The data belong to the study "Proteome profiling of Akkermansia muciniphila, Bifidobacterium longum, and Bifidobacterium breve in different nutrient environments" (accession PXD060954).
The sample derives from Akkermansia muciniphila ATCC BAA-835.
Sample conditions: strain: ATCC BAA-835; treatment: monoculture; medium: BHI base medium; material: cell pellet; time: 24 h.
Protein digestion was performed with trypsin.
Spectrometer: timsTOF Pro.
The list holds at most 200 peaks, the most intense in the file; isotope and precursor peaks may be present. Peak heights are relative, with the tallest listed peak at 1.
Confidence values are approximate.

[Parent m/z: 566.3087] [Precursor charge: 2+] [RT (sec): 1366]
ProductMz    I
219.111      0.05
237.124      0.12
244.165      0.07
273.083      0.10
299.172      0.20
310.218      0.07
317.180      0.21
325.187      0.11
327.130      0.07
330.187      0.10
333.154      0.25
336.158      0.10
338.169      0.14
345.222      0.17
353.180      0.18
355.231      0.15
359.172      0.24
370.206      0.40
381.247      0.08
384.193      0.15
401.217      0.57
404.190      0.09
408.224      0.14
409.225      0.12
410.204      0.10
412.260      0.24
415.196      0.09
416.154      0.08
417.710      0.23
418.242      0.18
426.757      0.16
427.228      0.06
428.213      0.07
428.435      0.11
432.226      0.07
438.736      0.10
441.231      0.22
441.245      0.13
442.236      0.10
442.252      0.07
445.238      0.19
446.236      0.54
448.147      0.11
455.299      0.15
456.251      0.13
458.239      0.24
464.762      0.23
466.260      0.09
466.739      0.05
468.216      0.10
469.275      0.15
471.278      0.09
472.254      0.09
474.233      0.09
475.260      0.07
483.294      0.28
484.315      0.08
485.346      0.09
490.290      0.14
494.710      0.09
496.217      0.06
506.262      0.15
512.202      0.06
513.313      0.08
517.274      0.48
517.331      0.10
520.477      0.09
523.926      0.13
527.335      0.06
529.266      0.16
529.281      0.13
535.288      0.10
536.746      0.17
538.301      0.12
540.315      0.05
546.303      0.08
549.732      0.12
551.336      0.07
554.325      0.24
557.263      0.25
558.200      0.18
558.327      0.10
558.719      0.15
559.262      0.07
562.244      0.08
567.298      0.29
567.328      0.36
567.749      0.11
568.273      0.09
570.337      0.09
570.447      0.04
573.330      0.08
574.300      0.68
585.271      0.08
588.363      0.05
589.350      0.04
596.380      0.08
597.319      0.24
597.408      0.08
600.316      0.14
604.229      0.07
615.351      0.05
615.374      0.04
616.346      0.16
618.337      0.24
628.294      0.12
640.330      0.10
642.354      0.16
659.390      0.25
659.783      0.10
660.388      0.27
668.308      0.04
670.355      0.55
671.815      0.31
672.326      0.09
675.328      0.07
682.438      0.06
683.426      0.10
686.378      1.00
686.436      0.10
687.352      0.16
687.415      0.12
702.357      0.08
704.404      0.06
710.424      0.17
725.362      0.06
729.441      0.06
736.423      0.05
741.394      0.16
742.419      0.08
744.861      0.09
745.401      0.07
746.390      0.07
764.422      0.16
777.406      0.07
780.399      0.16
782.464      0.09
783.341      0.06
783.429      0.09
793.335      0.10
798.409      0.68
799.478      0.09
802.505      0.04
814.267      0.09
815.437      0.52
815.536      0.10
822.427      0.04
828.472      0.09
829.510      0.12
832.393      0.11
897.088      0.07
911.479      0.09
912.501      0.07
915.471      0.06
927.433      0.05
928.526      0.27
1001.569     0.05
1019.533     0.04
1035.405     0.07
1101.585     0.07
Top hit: AFNLAGIQIAN 0.99
Precursor mass error: -4.9 ppm
Share of listed intensity explained: 30%
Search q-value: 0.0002
Protein match: cysteine-S-conjugate beta-lyase (Amuc_1798, B2UN05)
Location: 233-243
Taxon: Akkermansia muciniphila
Neutral mass: 1130.603 Da
Cleavage: one end was not made by the enzyme
Fragment assignments: b2 219.111, y3-H2O 299.172, y3 317.180, b3 333.154, int. IQI 355.231, int. AGIQ 370.206, a4 418.242, y4-H2O 427.228, y4-NH3 428.213, y4 445.238, b4 446.236, b5 517.274, a6 546.303, b6-NH3 557.263, y5 558.327, b6 574.300, y6 615.351, b7-NH3 670.355, y7 686.378, b8-NH3 798.409, b8 815.437, b9 928.526